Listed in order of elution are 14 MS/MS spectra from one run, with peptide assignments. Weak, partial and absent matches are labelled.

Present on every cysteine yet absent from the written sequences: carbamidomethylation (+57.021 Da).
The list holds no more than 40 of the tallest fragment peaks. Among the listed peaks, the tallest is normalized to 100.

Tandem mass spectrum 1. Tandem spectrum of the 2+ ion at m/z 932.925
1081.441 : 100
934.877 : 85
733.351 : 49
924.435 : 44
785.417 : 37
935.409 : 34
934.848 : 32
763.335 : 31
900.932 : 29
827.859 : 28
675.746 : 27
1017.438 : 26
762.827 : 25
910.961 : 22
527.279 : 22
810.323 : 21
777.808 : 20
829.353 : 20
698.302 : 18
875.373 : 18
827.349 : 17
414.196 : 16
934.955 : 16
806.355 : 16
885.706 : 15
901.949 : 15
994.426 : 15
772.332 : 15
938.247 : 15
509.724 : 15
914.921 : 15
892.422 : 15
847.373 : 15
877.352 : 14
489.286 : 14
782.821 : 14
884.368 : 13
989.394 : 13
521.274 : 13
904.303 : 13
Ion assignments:
ion	m/z
y4	489.286
y7	847.373
y8	994.426
y9	1081.441
y13 2+	698.302
b5	527.279
precursor-CH4SO 2+	900.932
precursor-NH3 2+	924.435
int VEQG	414.196
Proposed peptides:
1) LVEQGSGLSM[Oxidation]DQDSNIR (prob. 90%)
Share of listed intensity explained: 28%
Precursor neutral mass: 1863.835 Da

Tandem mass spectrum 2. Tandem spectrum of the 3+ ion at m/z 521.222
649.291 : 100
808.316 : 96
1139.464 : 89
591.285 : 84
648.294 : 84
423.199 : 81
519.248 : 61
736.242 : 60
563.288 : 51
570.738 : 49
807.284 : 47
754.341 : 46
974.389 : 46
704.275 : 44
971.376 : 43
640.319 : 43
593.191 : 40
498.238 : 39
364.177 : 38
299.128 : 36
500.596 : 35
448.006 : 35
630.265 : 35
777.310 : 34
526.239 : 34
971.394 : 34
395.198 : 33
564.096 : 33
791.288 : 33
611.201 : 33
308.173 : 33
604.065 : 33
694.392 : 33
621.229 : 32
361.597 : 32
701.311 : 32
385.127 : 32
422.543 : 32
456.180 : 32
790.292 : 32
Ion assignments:
ion	m/z
y4	519.248
y5	648.294
y6	808.316
y7	971.394
y9	1139.464
b4	423.199
b6	591.285
b7	754.341
y6-NH3	791.288
y10-NH3 2+	630.265
a4	395.198
a6	563.288
int PAYCE	621.229
Proposed peptides:
1) DLGHPAYCEDAWK (prob. 90%)
Share of listed intensity explained: 41%
Precursor neutral mass: 1560.644 Da

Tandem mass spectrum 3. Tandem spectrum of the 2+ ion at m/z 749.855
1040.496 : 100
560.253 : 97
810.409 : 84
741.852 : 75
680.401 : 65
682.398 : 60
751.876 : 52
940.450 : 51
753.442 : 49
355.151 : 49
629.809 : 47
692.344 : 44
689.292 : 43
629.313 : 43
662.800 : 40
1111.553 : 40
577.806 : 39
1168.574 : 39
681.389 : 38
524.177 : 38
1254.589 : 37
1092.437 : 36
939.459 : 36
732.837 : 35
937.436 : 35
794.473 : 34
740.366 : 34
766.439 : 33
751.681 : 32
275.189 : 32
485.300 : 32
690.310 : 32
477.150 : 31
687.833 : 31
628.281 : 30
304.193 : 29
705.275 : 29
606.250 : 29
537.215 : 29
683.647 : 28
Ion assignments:
ion	m/z
y7	810.409
y8	939.459
y9	1040.496
y12 2+	692.344
Proposed peptides:
1) DQSKTEGSVCLFK (prob. 90%)
Share of listed intensity explained: 15%
Precursor neutral mass: 1497.695 Da

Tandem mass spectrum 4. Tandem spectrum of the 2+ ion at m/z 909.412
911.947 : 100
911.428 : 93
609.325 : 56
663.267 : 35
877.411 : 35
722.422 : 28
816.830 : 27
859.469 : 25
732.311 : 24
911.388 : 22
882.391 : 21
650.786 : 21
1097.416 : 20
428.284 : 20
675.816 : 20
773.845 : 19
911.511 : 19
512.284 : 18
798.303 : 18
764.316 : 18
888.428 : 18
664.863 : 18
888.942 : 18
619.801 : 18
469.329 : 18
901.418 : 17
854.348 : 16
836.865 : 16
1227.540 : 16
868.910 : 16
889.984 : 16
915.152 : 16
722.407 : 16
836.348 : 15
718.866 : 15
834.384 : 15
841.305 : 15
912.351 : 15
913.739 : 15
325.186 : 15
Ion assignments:
ion	m/z
y4	512.284
y5	609.325
y6	722.422
y7	859.469
y10 2+	619.801
b13 2+	836.348
b5-H2O	663.267
b6-CH4SO	764.316
precursor-CH4SO 2+	877.411
Proposed peptides:
1) TEYWTM[Oxidation]MHIPHVEK (prob. 55%)
2) TEYWTMM[Oxidation]HIPHVEK (prob. 30%)
Same sequence; the site is what is uncertain.
Precursor neutral mass: 1816.809 Da

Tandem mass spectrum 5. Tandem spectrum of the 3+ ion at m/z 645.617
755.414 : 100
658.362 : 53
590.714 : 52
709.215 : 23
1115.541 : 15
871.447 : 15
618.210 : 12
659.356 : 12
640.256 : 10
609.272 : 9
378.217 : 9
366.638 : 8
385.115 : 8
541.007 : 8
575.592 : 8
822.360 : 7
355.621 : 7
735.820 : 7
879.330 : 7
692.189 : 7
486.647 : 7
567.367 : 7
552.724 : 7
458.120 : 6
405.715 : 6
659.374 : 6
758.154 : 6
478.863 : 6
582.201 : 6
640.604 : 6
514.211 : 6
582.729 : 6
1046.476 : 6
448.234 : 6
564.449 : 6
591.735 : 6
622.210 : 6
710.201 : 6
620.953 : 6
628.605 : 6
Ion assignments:
ion	m/z
y3	448.234
y5	658.362
y6	755.414
y6 2+	378.217
b5	709.215
b7	879.330
b9 2+	590.714
y13-NH3 2+	822.360
b5-NH3	692.189
b9-NH3 2+	582.201
b12-NH3 2+	735.820
int CHC	458.120
Proposed peptides:
1) NCHCHIGWDPPLCLR (prob. 90%)
Share of listed intensity explained: 57%
Precursor neutral mass: 1933.829 Da

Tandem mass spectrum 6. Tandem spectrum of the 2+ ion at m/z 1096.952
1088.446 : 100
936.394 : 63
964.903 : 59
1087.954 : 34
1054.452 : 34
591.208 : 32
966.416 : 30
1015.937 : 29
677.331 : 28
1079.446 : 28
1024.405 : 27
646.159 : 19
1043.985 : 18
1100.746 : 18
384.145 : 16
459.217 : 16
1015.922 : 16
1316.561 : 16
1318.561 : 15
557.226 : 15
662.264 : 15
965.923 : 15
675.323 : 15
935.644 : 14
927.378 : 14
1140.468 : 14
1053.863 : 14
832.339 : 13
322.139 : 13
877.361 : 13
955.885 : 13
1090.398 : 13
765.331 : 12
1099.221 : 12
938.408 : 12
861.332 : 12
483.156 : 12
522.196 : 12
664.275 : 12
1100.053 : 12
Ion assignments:
ion	m/z
y5	675.323
y8	1054.452
y10	1316.561
y16 2+	936.394
y17 2+	964.903
b3	322.139
b7	662.264
b9	877.361
y16-H2O 2+	927.378
y17-H2O 2+	955.885
precursor-H2O 2+	1087.954
precursor-NH3 2+	1088.446
Proposed peptides:
1) YTGPGDATNFDSYEEEEIR (prob. 90%)
Share of listed intensity explained: 44%
Precursor neutral mass: 2191.889 Da

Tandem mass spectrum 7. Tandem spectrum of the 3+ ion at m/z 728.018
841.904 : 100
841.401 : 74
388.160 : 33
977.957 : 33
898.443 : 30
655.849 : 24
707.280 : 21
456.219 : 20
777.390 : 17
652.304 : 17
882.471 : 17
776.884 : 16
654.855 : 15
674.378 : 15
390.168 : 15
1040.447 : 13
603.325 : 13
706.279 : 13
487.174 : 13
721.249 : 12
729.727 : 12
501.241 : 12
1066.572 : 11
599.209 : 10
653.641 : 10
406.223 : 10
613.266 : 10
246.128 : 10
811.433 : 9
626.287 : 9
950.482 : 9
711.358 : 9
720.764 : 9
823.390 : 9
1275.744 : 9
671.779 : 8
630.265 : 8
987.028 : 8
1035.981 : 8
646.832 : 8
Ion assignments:
ion	m/z
y6	674.378
y7	811.433
y7 2+	406.223
y8	882.471
y13 2+	654.855
y15 2+	776.884
y16 2+	841.401
y18 2+	977.957
y18 3+	652.304
b3	388.160
b4	501.241
b5-NH3	613.266
y15 2+ isotope	777.390
y16 2+ isotope	841.904
Proposed peptides:
1) LNCIEDEGGQALAHALQTNK (prob. 90%)
Share of listed intensity explained: 54%
Precursor neutral mass: 2181.032 Da

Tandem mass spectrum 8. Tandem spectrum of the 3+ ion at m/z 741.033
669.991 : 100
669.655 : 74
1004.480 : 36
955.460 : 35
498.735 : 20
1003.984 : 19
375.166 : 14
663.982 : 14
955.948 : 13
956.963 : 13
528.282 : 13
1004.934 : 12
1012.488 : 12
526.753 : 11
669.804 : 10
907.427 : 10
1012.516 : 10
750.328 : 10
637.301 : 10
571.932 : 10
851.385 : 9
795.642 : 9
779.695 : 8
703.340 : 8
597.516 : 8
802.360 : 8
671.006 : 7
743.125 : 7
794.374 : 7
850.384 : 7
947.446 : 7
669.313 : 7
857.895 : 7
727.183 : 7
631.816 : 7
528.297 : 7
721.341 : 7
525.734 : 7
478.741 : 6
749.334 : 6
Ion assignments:
ion	m/z
y4	528.297
y9	1012.516
y15 2+	850.384
y17 2+	955.460
y18 2+	1003.984
y18 3+	669.655
y19 3+	703.340
y18 3+ isotope	669.991
y18 2+ isotope	1004.480
Proposed peptides:
1) ITPPISCGHFVGPGCLPHFK (prob. 90%)
Share of listed intensity explained: 50%
Precursor neutral mass: 2220.077 Da

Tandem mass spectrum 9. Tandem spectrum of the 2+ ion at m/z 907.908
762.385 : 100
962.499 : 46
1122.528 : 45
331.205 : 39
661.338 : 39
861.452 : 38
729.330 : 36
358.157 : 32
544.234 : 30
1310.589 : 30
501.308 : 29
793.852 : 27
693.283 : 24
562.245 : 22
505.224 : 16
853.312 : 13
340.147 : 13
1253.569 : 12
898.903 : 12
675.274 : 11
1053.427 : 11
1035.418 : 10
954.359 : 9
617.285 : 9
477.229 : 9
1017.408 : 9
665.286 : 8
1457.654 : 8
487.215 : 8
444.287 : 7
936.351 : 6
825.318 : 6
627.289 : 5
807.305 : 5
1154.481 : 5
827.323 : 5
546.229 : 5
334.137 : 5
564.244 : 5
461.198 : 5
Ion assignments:
ion	m/z
y3	331.205
y4	444.287
y5	501.308
y6	661.338
y7	762.385
y8	861.452
y9	962.499
y10	1122.528
y11	1253.569
y11 2+	627.289
y12	1310.589
y13	1457.654
y13 2+	729.330
y14 2+	793.852
b3	358.157
b4	505.224
b5	562.245
b6	693.283
b7	853.312
b8	954.359
b9	1053.427
b10	1154.481
b3-H2O	340.147
b4-H2O	487.215
b5-H2O	544.234
b6-H2O	675.274
b8-H2O	936.351
b9-H2O	1035.418
a4	477.229
a6	665.286
a7	825.318
precursor-H2O 2+	898.903
int EFG	334.137
Proposed peptides:
1) EVEFGMCTVTCGIGVR (prob. 99%)
Share of listed intensity explained: 94%
Precursor neutral mass: 1813.801 Da

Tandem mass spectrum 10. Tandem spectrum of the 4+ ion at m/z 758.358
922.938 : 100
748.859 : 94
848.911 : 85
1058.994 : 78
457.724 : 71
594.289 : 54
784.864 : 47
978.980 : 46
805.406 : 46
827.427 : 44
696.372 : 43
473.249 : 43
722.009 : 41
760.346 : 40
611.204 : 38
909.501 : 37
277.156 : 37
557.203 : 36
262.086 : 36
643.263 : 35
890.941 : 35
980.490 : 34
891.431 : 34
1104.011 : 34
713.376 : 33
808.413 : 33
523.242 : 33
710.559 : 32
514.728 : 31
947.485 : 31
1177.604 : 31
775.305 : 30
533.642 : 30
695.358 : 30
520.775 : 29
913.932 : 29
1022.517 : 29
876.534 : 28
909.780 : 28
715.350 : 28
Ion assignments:
ion	m/z
y8	909.501
y9 2+	520.775
y10	1177.604
y13 2+	748.859
y14 2+	805.406
y15 2+	848.911
y17 2+	978.980
y18 2+	1058.994
b7	713.376
b8	827.427
y9-H2O	1022.517
y16-NH3 2+	913.932
b7-H2O	695.358
Proposed peptides:
1) IQAIDATNSCIM[Oxidation]SIGFDHMVGLQHVEK (prob. 90%)
Share of listed intensity explained: 36%
Precursor neutral mass: 3029.403 Da

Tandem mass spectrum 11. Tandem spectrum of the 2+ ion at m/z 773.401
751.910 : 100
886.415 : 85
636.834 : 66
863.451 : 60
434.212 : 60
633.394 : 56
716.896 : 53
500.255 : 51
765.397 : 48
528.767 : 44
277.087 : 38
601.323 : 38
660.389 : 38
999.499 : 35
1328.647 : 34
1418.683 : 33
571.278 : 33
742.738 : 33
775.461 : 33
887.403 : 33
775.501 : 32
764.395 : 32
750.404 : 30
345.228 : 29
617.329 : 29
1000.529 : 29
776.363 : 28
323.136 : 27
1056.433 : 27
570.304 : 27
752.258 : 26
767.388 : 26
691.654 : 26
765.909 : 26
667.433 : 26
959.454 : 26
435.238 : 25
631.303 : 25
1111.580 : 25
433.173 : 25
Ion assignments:
ion	m/z
y6	660.389
b5	571.278
b8	886.415
b9	999.499
b9 2+	500.255
b12	1328.647
precursor-H2O 2+	764.395
Proposed peptides:
1) ARDDLISDLLSEAK (prob. 90%)
Share of listed intensity explained: 20%
Precursor neutral mass: 1544.787 Da

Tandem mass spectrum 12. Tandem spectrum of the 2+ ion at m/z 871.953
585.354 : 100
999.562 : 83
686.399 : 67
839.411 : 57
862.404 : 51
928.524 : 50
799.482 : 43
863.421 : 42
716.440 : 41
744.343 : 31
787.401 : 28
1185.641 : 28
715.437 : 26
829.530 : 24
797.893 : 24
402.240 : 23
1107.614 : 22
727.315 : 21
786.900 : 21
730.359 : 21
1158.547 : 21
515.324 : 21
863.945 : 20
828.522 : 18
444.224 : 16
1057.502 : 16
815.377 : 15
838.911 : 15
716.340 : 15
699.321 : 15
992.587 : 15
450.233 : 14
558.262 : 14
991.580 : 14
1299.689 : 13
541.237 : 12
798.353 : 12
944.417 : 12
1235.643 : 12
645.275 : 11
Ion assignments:
ion	m/z
y5	585.354
y6	686.399
y7	799.482
y8	928.524
y9	999.562
y10	1185.641
y11	1299.689
y12 2+	730.359
y13 2+	786.900
b4	444.224
b5	558.262
b6	744.343
b7	815.377
b8	944.417
b9	1057.502
b10	1158.547
b5-NH3	541.237
b6-NH3	727.315
b7-NH3	798.353
y13 2+ isotope	787.401
Proposed peptides:
1) VALCNWAELTPEVLK (prob. 99%)
Share of listed intensity explained: 57%
Precursor neutral mass: 1741.891 Da
Apparently also in the isolation window: M[Oxidation]PCTEDYLSLILNR (2+, m/z 870.91): y3 402.240, y4 515.324, y6 715.437, y7 828.522, y8 991.580, y10 1235.643

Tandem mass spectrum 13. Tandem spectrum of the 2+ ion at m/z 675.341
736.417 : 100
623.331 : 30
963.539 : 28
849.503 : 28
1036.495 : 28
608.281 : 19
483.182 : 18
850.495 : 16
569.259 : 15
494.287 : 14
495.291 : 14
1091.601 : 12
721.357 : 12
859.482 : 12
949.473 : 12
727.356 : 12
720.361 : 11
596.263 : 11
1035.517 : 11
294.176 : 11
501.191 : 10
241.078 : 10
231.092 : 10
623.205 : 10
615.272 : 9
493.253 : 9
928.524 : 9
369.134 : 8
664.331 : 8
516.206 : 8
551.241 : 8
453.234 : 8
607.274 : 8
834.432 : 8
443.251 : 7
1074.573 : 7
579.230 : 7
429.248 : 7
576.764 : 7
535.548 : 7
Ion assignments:
ion	m/z
y2	294.176
y4	494.287
y5	623.331
y6	736.417
y7	849.503
y8	963.539
y9	1091.601
b4	501.191
b6	727.356
y9-NH3	1074.573
b2-H2O	241.078
b3-H2O	369.134
b4-H2O	483.182
b5-H2O	596.263
a2	231.092
Proposed peptides:
1) EEQNILESLFK (prob. 99%)
Share of listed intensity explained: 53%
Precursor neutral mass: 1348.667 Da

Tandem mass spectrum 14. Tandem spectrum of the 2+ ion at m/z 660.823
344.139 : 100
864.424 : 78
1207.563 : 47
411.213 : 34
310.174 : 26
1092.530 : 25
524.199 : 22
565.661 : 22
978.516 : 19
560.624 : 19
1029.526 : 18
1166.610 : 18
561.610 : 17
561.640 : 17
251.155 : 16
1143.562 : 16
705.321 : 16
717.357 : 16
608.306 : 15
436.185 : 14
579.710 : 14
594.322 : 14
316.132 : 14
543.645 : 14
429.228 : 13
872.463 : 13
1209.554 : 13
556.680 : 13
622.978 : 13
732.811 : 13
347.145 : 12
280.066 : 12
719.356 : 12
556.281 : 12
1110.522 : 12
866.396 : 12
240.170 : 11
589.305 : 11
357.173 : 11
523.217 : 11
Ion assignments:
ion	m/z
y2	310.174
y5	717.357
y8	1092.530
y9	1207.563
b3	344.139
b7	864.424
y9-CH4SO	1143.562
int DLFM[Oxidation]	523.217
Proposed peptides:
1) LDDLFM[Oxidation]IFYK (prob. 99%)
Share of listed intensity explained: 40%
Precursor neutral mass: 1319.631 Da

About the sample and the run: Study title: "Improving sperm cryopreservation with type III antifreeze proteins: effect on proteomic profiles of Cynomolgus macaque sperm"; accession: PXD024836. Experimental condition: organism: Macaca fascicularis; material: sperm. Cleaved with trypsin. Note that the instrument was timsTOF Pro.